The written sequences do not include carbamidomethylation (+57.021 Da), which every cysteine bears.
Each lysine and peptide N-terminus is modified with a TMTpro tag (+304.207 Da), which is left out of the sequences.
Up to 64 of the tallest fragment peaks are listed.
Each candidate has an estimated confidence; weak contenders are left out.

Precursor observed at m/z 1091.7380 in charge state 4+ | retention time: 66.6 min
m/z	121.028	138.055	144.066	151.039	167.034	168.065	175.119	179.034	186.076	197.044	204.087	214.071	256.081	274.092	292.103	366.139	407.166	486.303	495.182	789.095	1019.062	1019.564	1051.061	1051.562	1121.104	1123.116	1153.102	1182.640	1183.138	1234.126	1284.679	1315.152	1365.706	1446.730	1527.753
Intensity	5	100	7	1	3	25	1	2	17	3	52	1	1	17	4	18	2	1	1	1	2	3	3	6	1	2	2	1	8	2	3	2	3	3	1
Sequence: unidentified
Precursor neutral mass: 4362.923 Da

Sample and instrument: organism=Homo sapiens. The protease here was trypsin. These are HCD spectra acquired on Orbitrap Ascend.